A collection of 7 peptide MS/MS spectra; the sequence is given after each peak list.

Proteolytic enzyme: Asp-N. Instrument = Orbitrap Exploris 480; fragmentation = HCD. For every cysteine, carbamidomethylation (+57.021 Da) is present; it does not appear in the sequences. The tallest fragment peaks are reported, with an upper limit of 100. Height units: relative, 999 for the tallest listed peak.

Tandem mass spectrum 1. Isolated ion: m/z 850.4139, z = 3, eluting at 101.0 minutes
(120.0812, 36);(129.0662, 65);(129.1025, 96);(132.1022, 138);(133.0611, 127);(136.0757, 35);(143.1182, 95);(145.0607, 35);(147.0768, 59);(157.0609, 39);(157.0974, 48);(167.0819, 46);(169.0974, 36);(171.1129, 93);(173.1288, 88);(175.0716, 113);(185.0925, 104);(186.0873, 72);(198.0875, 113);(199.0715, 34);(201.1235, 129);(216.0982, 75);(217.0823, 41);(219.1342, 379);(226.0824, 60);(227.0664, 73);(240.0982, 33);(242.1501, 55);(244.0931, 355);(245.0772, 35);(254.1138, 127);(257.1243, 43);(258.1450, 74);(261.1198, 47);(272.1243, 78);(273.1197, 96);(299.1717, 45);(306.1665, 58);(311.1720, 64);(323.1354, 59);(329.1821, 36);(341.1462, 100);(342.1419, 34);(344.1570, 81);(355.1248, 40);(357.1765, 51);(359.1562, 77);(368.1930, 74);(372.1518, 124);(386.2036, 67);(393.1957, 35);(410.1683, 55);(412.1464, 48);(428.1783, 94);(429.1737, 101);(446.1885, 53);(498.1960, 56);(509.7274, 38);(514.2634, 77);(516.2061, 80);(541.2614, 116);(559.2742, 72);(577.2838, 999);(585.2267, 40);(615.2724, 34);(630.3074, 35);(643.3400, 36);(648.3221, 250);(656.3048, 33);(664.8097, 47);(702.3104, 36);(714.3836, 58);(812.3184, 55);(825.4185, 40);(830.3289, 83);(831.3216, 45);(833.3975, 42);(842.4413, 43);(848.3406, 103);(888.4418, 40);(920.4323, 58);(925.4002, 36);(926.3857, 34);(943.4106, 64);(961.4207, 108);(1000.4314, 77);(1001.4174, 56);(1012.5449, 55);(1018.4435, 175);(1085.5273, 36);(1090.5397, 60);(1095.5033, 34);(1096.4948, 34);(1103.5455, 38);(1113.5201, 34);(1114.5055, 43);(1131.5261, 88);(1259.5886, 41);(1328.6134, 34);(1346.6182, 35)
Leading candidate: DQQGSSSSALGLQSLGLSGQAPSSSSL (prob. 99%)
Modifications: none
Error: -2.1 ppm
Backbone bonds with an ion: 19 of 26
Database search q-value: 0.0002
Precursor neutral mass: 2548.220 Da
Assigned peaks: 132.1022 -> y(1) +L | 219.1342 -> y(2) +S | 306.1665 -> y(3) +S | 393.1957 -> y(4) +S | 577.2838 -> y(6) +PS | 648.3221 -> y(7) +A | 833.3975 -> y(9) +GQ | 920.4323 -> y(10) +S | 1090.5397 -> y(12) +GL | 244.0931 -> b(2) +DQ | 372.1518 -> b(3) +Q | 429.1737 -> b(4) +G | 516.2061 -> b(5) +S | 848.3406 -> b(9) | 961.4207 -> b(10) +L | 1018.4435 -> b(11) +G | 1131.5261 -> b(12) +L | 1259.5886 -> b(13) +Q | 1346.6182 -> b(14) +S | 201.1235 -> y(2)-H2O | 559.2742 -> y(6)-H2O | 630.3074 -> y(7)-H2O | 226.0824 -> b(2)-H2O | 227.0664 -> b(2)-NH3 | 355.1248 -> b(3)-NH3 | 412.1464 -> b(4)-NH3 | 498.1960 -> b(5)-H2O | 585.2267 -> b(6)-H2O | 830.3289 -> b(9)-H2O | 943.4106 -> b(10)-H2O | 1000.4314 -> b(11)-H2O | 1001.4174 -> b(11)-NH3 | 1113.5201 -> b(12)-H2O | 1114.5055 -> b(12)-NH3 | 1328.6134 -> b(14)-H2O | 216.0982 -> a(2) | 344.1570 -> a(3) | 143.1182 -> LG-CO internal | 145.0607 -> GS internal | 147.0768 -> SS-CO internal | 157.0609 -> SS-H2O internal | 157.0974 -> PS-CO internal | 167.0819 -> PS-H2O internal | 169.0974 -> AP internal | 171.1129 -> LG internal | 175.0716 -> SS internal | 185.0925 -> PS internal | 186.0873 -> QG internal | 242.1501 -> LQ internal | 254.1138 -> PSS-H2O internal | 257.1243 -> QQ internal | 258.1450 -> SLG internal | 272.1243 -> PSS internal | 273.1197 -> QGS internal | 299.1717 -> GLQ internal | 311.1720 -> LQS-H2O internal | 329.1821 -> LQS internal | 359.1562 -> PSSS internal | 386.2036 -> GLQS internal | 446.1885 -> PSSSS internal

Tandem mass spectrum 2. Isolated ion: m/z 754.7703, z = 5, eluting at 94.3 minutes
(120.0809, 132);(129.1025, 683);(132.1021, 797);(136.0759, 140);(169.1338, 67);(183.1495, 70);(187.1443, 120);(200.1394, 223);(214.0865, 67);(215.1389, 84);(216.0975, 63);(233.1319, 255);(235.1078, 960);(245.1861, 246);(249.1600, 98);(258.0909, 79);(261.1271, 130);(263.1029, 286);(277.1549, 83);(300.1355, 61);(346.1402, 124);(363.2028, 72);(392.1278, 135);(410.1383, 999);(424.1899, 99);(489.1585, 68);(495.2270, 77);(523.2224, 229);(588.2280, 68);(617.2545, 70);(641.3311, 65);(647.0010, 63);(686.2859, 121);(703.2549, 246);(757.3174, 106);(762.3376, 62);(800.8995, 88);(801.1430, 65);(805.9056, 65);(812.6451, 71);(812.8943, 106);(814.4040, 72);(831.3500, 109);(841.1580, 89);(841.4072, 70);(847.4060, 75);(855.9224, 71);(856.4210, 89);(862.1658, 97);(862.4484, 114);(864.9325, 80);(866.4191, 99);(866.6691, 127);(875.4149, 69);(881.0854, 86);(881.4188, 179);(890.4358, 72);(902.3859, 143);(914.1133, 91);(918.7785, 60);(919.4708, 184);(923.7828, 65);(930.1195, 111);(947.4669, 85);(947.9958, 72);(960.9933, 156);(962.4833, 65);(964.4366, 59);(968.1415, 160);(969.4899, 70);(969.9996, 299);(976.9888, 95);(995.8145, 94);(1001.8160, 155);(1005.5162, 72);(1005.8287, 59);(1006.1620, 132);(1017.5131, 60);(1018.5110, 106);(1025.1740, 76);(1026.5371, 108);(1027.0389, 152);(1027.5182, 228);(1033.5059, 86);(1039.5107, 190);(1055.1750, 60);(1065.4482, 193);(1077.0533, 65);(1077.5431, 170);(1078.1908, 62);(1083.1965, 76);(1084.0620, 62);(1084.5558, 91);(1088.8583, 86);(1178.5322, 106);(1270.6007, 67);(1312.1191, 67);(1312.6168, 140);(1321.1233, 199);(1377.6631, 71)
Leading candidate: DFM(ox)LYAKPCCAVDPIENEEDRKKAVSNINTLL (prob. 90%)
Modifications: oxidation on M3
Error: -0.3 ppm
Backbone bonds with an ion: 9 of 31
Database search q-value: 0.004
Precursor neutral mass: 3768.815 Da
Assigned peaks: 132.1021 -> y(1) +L | 245.1861 -> y(2) +L | 930.1195 -> y(24)+++ | 962.4833 -> y(25)+++ +P | 263.1029 -> b(2) +DF | 410.1383 -> b(3) +M(ox) | 523.2224 -> b(4) +L | 686.2859 -> b(5) +Y | 757.3174 -> b(6) +A | 346.1402 -> b(3)-CH4SO | 392.1278 -> b(3)-H2O | 235.1078 -> a(2) | 495.2270 -> a(4) | 363.2028 -> YAK internal | 424.1899 -> M(ox)LY internal | 489.1585 -> PCCA internal | 588.2280 -> PCCAV internal | 703.2549 -> PCCAVD internal | 120.0809 -> imm(F) | 136.0759 -> imm(Y)

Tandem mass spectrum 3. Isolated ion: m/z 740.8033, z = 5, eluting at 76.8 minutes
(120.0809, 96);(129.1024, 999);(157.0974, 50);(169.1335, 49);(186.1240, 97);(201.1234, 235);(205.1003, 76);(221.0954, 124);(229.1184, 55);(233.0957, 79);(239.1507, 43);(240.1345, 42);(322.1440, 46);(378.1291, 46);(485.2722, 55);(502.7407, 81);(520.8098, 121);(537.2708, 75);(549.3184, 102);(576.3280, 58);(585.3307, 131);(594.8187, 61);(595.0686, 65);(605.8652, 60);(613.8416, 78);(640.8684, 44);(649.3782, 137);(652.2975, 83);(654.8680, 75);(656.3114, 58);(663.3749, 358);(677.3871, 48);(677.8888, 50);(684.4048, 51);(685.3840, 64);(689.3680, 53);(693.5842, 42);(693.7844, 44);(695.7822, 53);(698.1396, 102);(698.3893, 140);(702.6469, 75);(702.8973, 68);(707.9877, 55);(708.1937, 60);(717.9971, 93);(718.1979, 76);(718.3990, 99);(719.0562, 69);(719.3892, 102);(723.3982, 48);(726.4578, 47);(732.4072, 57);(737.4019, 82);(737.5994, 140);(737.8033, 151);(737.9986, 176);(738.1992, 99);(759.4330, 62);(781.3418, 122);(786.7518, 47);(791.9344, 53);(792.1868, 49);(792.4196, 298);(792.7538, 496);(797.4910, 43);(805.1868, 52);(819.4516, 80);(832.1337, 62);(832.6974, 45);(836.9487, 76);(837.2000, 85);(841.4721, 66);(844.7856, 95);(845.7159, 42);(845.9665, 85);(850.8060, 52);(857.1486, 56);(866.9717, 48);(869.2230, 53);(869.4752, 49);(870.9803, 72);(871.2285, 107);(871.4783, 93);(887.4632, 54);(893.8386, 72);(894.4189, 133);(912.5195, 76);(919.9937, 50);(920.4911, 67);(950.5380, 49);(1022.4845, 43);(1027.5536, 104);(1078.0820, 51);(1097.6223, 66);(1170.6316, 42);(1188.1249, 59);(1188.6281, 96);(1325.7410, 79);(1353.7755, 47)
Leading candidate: DLKQKIADKEGVPVDQQRLIFAGKQLEDSKTMA (prob. 99%)
Modifications: none
Error: +3.7 ppm
Backbone bonds with an ion: 17 of 32
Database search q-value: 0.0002
Precursor neutral mass: 3698.980 Da
Assigned peaks: 221.0954 -> y(2) +MA | 322.1440 -> y(3) +T | 537.2708 -> y(5) +SK | 652.2975 -> y(6) +D | 781.3418 -> y(7) +E | 894.4189 -> y(8) +L | 1022.4845 -> y(9) +Q | 1188.1249 -> y(21)++ | 792.4196 -> y(21)+++ | 887.4632 -> y(24)+++ +EGV | 229.1184 -> b(2) +DL | 485.2722 -> b(4) +KQ | 726.4578 -> b(6) +KI | 797.4910 -> b(7) +A | 912.5195 -> b(8) +D | 520.8098 -> b(9)++ +K | 585.3307 -> b(10)++ +E | 613.8416 -> b(11)++ +G | 1325.7410 -> b(12) +V | 663.3749 -> b(12)++ | 850.8060 -> b(23)+++ | 502.7407 -> y(9)-H2O++ | 576.3280 -> b(10)-H2O++ | 654.8680 -> b(12)-NH3++ | 702.8973 -> b(13)-H2O++ | 201.1234 -> a(2) | 737.4019 -> parent-NH3^5 | 120.0809 -> imm(F) | 737.5994 -> parent-NH3^5 isotope | 737.8033 -> parent-NH3^5 2nd isotope | 737.9986 -> parent-NH3^5 3rd isotope | 792.7538 -> y(21)+++ isotope | 1188.6281 -> y(21)++ isotope

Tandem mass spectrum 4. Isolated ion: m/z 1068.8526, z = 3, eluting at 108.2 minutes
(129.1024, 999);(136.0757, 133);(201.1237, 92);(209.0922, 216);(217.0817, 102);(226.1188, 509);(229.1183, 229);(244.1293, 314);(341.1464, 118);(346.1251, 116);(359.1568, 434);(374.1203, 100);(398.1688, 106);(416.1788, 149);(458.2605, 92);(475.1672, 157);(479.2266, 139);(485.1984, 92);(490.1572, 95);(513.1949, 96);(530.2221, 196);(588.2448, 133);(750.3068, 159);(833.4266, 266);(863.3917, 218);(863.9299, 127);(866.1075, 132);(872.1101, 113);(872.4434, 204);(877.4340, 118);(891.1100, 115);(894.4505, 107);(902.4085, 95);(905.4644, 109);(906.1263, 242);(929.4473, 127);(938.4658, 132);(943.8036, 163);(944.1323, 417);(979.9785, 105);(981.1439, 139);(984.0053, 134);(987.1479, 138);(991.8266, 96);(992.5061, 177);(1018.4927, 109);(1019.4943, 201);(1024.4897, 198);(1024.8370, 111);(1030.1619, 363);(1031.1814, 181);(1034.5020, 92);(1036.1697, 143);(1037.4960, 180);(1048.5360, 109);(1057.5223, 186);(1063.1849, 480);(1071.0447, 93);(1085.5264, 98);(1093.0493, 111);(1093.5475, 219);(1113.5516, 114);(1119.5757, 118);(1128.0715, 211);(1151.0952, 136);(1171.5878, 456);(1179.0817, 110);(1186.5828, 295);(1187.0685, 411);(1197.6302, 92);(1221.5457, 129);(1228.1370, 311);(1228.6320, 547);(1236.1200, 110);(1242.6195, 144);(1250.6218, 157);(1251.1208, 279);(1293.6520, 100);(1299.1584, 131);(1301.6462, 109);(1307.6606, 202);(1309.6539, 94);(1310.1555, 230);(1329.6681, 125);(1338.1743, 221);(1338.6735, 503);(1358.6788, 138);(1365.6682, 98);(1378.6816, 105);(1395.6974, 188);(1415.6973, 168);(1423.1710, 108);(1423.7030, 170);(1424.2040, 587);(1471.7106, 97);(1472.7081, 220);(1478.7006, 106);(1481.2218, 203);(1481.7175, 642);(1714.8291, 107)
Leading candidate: DKDGNGYISAAELRHVMTNLGEKLTDEEV (prob. 99%)
Modifications: none
Error: -1.4 ppm
Backbone bonds with an ion: 16 of 28
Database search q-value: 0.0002
Precursor neutral mass: 3203.536 Da
Assigned peaks: 833.4266 -> y(7) | 1019.4943 -> y(9) +GE | 1478.7006 -> y(13) | 1714.8291 -> y(15) +HV | 992.5061 -> y(17)++ +LR | 1128.0715 -> y(20)++ +AAE | 1171.5878 -> y(21)++ +S | 1228.1370 -> y(22)++ +I | 1309.6539 -> y(23)++ +Y | 1338.1743 -> y(24)++ +G | 1423.7030 -> y(26)++ +GN | 1481.2218 -> y(27)++ +D | 244.1293 -> b(2) +DK | 359.1568 -> b(3) +D | 416.1788 -> b(4) +G | 530.2221 -> b(5) +N | 750.3068 -> b(7) +GY | 863.3917 -> b(8) +I | 1221.5457 -> b(12) | 863.9299 -> b(16)++ | 929.4473 -> b(17)++ +M | 979.9785 -> b(18)++ +T | 1093.5475 -> b(20)++ +NL | 1186.5828 -> b(22)++ +GE | 1250.6218 -> b(23)++ +K | 229.1183 -> y(2)-H2O | 1329.6681 -> y(12)-H2O | 984.0053 -> y(17)-NH3++ | 1048.5360 -> y(18)-NH3++ | 226.1188 -> b(2)-H2O | 341.1464 -> b(3)-H2O | 398.1688 -> b(4)-H2O | 513.1949 -> b(5)-NH3 | 1472.7081 -> b(14)-H2O | 1113.5516 -> b(21)-NH3++ | 1063.1849 -> parent-NH3+++ | 346.1251 -> TDE internal | 374.1203 -> DEE internal | 458.2605 -> KLTD internal | 475.1672 -> TDEE internal | 136.0757 -> imm(Y) | 1228.6320 -> y(22)++ isotope | 1251.1208 -> b(23)++ isotope | 1310.1555 -> y(23)++ isotope | 1338.6735 -> y(24)++ isotope | 1481.7175 -> y(27)++ isotope

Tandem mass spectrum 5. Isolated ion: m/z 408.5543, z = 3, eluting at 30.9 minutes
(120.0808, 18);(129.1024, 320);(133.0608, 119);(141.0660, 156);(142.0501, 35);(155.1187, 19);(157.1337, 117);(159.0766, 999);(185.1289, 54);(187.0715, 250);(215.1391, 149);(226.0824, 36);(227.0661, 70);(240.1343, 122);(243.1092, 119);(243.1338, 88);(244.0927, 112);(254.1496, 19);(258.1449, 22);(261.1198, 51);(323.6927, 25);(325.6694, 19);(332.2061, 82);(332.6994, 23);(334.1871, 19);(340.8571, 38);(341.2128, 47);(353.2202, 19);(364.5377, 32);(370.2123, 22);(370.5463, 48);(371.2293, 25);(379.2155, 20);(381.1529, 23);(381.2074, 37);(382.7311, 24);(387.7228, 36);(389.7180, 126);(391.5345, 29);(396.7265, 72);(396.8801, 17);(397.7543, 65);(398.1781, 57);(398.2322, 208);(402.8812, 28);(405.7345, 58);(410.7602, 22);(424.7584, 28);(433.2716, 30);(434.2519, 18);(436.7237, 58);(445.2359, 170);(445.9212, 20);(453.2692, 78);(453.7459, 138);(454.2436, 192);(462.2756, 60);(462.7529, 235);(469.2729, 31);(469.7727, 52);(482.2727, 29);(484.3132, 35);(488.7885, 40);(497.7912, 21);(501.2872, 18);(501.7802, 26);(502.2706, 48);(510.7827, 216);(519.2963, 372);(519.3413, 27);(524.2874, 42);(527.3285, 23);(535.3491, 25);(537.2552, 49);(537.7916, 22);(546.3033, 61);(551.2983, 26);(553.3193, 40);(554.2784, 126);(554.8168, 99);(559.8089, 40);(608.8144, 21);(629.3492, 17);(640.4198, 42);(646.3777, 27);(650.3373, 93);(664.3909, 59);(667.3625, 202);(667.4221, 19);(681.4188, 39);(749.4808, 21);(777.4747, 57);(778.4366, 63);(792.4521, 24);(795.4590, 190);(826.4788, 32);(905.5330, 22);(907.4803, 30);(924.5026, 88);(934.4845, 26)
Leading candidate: DALEKIRHQN (prob. 99%)
Modifications: none
Error: -0.6 ppm
Backbone bonds with an ion: 9 of 9
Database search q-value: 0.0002
Precursor neutral mass: 1222.641 Da
Assigned peaks: 133.0608 -> y(1) +N | 261.1198 -> y(2) +Q | 398.1781 -> y(3) +H | 554.2784 -> y(4) +R | 667.3625 -> y(5) +I | 334.1871 -> y(5)++ | 795.4590 -> y(6) +K | 398.2322 -> y(6)++ | 924.5026 -> y(7) +E | 462.7529 -> y(7)++ | 519.2963 -> y(8)++ +L | 554.8168 -> y(9)++ +A | 370.2123 -> y(9)+++ | 187.0715 -> b(2) +DA | 826.4788 -> b(7) | 482.2727 -> b(8)++ +H | 546.3033 -> b(9)++ +Q | 243.1092 -> y(2)-H2O | 244.0927 -> y(2)-NH3 | 381.1529 -> y(3)-NH3 | 537.2552 -> y(4)-NH3 | 650.3373 -> y(5)-NH3 | 325.6694 -> y(5)-NH3++ | 778.4366 -> y(6)-NH3 | 389.7180 -> y(6)-NH3++ | 907.4803 -> y(7)-NH3 | 453.7459 -> y(7)-H2O++ | 454.2436 -> y(7)-NH3++ | 510.7827 -> y(8)-NH3++ | 537.7916 -> b(9)-NH3++ | 159.0766 -> a(2) | 402.8812 -> parent-NH3+++ | 157.1337 -> AL-CO internal | 185.1289 -> AL internal | 215.1391 -> LE-CO internal | 240.1343 -> EK-H2O internal | 243.1338 -> LE internal | 258.1449 -> EK internal | 353.2202 -> LEK-H2O internal | 371.2293 -> LEK internal | 484.3132 -> LEKI internal | 527.3285 -> EKIR internal | 535.3491 -> KIRH internal

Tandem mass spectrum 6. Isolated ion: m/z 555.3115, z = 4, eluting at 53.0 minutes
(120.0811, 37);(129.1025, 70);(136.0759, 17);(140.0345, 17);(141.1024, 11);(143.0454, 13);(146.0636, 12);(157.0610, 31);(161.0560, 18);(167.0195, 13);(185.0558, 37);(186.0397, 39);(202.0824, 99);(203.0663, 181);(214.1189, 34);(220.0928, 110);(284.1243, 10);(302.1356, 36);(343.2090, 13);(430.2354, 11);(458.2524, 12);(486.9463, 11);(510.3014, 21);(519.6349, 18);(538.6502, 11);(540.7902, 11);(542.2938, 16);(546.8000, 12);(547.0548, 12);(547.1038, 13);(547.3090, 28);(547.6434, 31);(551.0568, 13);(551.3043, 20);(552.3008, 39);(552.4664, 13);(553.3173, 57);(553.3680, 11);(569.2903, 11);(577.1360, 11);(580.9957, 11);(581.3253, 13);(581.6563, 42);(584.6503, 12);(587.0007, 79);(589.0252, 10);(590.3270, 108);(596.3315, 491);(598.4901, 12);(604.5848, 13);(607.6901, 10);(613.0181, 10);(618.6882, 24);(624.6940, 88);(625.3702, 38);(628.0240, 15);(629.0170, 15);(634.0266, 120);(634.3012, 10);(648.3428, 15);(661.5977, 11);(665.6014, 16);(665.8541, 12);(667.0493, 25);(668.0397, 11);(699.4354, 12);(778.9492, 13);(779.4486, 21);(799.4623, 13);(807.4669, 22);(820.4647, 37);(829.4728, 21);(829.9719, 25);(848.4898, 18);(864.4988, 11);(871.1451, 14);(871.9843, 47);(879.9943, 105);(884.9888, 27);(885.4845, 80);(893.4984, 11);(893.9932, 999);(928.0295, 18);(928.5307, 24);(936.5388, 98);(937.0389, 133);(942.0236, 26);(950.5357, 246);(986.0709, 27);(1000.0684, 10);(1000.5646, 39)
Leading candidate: (ac)-MKRIKCNKVRTVTEIVNS (prob. 99%)
Modifications: acetylation on the N-terminus
Error: +3.7 ppm
Backbone bonds with an ion: 9 of 17
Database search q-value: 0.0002
Precursor neutral mass: 2217.217 Da
Assigned peaks: 220.0928 -> y(2) +NS | 458.2524 -> b(3) +(ac)-MKR | 699.4354 -> b(5) +IK | 430.2354 -> b(6)++ +C | 551.3043 -> b(8)++ +NK | 778.9492 -> b(12)++ | 519.6349 -> b(12)+++ | 829.4728 -> b(13)++ +T | 553.3173 -> b(13)+++ | 893.9932 -> b(14)++ +E | 596.3315 -> b(14)+++ | 950.5357 -> b(15)++ +I | 634.0266 -> b(15)+++ | 1000.0684 -> b(16)++ +V | 667.0493 -> b(16)+++ | 202.0824 -> y(2)-H2O | 203.0663 -> y(2)-NH3 | 302.1356 -> y(3)-NH3 | 871.9843 -> y(15)-H2O++ | 820.4647 -> b(13)-H2O++ | 884.9888 -> b(14)-H2O++ | 885.4845 -> b(14)-NH3++ | 942.0236 -> b(15)-NH3++ | 146.0636 -> a(1) | 551.0568 -> parent-NH3++++ | 214.1189 -> VN internal | 779.4486 -> b(12)++ isotope | 829.9719 -> b(13)++ isotope

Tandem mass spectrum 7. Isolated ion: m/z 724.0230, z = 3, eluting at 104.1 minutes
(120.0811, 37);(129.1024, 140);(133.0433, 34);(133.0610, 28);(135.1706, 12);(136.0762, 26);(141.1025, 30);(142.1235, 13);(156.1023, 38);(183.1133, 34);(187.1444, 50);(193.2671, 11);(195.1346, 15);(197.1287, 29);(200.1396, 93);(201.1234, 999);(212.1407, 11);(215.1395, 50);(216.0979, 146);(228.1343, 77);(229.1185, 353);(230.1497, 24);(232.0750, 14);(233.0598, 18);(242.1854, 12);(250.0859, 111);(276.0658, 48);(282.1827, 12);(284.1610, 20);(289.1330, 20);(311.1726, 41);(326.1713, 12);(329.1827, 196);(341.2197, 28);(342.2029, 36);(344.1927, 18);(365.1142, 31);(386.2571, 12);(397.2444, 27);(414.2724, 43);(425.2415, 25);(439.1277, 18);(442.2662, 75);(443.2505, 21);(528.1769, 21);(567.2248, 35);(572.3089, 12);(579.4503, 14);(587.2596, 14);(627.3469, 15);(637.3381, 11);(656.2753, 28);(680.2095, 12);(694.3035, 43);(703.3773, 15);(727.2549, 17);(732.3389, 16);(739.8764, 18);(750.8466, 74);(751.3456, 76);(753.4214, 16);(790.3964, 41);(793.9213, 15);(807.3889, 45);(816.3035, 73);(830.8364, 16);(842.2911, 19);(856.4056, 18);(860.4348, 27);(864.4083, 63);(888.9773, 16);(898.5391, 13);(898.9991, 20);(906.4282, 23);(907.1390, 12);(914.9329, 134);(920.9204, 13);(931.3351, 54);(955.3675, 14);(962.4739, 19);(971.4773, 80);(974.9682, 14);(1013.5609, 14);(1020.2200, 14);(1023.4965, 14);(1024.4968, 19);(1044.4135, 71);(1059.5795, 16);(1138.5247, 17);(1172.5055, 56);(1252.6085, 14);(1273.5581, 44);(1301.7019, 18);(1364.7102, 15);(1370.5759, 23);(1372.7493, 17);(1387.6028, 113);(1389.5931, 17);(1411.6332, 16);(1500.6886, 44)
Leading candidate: DIITNLLNTKLDCKYDCA (prob. 99%)
Modifications: only the fixed ones
Error: +1.2 ppm
Backbone bonds with an ion: 15 of 17
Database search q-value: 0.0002
Precursor neutral mass: 2169.047 Da
Assigned peaks: 250.0859 -> y(2) +CA | 365.1142 -> y(3) +D | 528.1769 -> y(4) +Y | 656.2753 -> y(5) +K | 816.3035 -> y(6) +C | 931.3351 -> y(7) +D | 1044.4135 -> y(8) +L | 1172.5055 -> y(9) +K | 1273.5581 -> y(10) +T | 1387.6028 -> y(11) +N | 694.3035 -> y(11)++ | 1500.6886 -> y(12) +L | 750.8466 -> y(12)++ | 807.3889 -> y(13)++ +L | 864.4083 -> y(14)++ +N | 914.9329 -> y(15)++ +T | 971.4773 -> y(16)++ +I | 229.1185 -> b(2) +DI | 342.2029 -> b(3) +I | 443.2505 -> b(4) +T | 232.0750 -> y(2)-H2O | 1370.5759 -> y(11)-NH3 | 906.4282 -> y(15)-NH3++ | 962.4739 -> y(16)-H2O++ | 425.2415 -> b(4)-H2O | 201.1234 -> a(2) | 187.1444 -> IT-CO internal | 197.1287 -> IT-H2O internal | 200.1396 -> NL-CO internal | 212.1407 -> TK-H2O internal | 215.1395 -> IT internal | 216.0979 -> TN internal | 228.1343 -> NL internal | 230.1497 -> TK internal | 242.1854 -> KL internal | 276.0658 -> DC internal | 289.1330 -> CK internal | 311.1726 -> ITN-H2O internal | 329.1827 -> ITN internal | 341.2197 -> NLL internal | 344.1927 -> NTK internal | 439.1277 -> YDC internal | 442.2662 -> IITN internal | 567.2248 -> DCKY internal | 133.0433 -> imm(C(cam)) | 136.0762 -> imm(Y) | 751.3456 -> y(12)++ isotope